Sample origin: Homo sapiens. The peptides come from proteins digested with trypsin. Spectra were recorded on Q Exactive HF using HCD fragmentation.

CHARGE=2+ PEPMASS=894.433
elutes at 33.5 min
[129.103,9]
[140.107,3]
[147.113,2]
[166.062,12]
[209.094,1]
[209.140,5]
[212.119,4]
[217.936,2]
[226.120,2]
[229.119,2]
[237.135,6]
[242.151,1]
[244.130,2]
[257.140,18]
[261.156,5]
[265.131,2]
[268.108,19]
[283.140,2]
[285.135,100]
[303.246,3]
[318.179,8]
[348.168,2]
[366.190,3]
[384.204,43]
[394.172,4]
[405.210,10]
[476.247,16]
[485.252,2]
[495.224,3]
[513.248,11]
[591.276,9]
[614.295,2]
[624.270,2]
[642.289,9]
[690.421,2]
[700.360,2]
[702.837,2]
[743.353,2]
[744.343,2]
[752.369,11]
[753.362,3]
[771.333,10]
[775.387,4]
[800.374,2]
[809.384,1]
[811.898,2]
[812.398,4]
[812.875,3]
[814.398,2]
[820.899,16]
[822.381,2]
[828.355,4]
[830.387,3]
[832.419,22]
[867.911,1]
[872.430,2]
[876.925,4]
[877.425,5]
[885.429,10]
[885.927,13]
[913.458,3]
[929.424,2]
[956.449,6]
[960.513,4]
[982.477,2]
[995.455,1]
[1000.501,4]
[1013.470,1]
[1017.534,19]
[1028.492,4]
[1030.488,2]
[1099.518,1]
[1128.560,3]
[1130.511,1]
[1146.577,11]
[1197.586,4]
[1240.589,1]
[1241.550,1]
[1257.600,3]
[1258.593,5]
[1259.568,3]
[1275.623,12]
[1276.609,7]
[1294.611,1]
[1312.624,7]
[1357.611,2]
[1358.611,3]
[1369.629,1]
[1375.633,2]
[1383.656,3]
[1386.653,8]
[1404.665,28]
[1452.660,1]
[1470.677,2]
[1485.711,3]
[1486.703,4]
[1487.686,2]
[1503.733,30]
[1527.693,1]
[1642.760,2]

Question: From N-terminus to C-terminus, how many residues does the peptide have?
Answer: A total of 16 residues.

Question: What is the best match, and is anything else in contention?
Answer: FHVEEEGKGK[Propionyl]DASGNK - 90%

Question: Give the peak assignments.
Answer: y1-H2O 129.10, y1 147.11, internal HV-CO 209.14, internal VE 229.12, internal HV 237.14, internal GK[Propionyl] 242.15, y2-NH3 244.13, a2 257.14, y2 261.16, b2 285.14, y3 318.18, b3-H2O 366.19, b3 384.20, y4 405.21, y5 476.25, a4 485.25, internal HVEE 495.22, b4 513.25, y6 591.28, a5 614.30, b5 642.29, y13²⁺ 702.84, y14²⁺ 752.37, b6 771.33, y15-H2O²⁺ 811.90, y15²⁺ 820.90, b7 828.36, y8 832.42, precursor-H2O²⁺ 885.43, precursor-NH3²⁺ 885.93, b8 956.45, y9 960.51, b9-H2O 995.46, y10-NH3 1000.50, b9 1013.47, y10 1017.53, y11-H2O 1128.56, y11 1146.58, b10 1197.59, y12-H2O 1257.60, y12-NH3 1258.59, y12 1275.62, b11-H2O 1294.61, b11 1312.62, b12 1383.66, y13-H2O 1386.65, y13 1404.67, b13 1470.68, y14-H2O 1485.71, y14-NH3 1486.70, y14 1503.73

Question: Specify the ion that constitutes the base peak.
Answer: The signal at m/z 285.135 is annotated b2: the first 2 residues (FH), charge 1+.

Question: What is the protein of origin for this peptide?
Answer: Phosphoglycerate kinase 1 (PGK1, P00558), residues 124 to 139.

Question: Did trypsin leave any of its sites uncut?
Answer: It contains 1, located after K8.

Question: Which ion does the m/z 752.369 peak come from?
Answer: The ion at m/z 752.369 is y14²⁺, corresponding to the last 14 residues (VEEEGKGKDASGNK), charge 2+.